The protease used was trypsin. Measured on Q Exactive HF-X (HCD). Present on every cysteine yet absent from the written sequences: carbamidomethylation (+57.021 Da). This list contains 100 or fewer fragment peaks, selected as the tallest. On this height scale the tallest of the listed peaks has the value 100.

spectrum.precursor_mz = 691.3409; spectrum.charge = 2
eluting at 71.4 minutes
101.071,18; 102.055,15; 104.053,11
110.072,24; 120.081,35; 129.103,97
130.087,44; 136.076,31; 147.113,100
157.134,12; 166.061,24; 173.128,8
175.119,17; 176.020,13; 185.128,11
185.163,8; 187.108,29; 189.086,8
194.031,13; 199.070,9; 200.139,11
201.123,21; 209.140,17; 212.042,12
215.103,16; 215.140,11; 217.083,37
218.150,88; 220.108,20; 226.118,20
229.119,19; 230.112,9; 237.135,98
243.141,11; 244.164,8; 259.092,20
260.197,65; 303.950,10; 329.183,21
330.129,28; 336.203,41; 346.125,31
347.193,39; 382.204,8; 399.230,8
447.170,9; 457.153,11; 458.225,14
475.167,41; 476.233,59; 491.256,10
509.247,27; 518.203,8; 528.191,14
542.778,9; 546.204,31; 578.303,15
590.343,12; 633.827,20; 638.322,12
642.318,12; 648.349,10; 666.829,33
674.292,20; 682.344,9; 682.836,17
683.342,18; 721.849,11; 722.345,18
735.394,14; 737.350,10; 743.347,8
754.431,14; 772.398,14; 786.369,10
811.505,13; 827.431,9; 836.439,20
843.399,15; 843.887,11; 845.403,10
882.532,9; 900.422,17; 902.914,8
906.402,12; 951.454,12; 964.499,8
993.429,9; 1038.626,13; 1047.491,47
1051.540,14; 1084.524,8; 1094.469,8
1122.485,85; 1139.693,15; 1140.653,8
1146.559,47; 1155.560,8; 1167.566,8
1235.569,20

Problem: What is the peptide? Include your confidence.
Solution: DVADRWYSEIK, firm, 99%

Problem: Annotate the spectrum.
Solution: 102.06 = imm E | 129.10 = y1-H2O | 130.09 = y1-NH3 | 136.08 = imm Y | 147.11 = y1 | 187.11 = a2 | 215.10 = b2 | 260.20 = y2 | 491.26 = y7++ | 633.83 = y10++ | 743.35 = b6 | 906.40 = b7 | 1122.49 = b9 | 1235.57 = b10

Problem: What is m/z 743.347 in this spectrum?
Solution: The peak at m/z 743.347 is the ion b6, which here means the first 6 residues (DVADRW), charge 1+.

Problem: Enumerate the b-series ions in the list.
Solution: b2, b6, b7, b9 and b10.

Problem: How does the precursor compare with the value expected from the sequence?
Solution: The calculated m/z comes out at 691.3410, for an error of -0.1 ppm.

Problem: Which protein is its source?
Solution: Golgi-associated plant pathogenesis-related protein 1 (Glipr2, Q9CYL5), residues 78 to 88.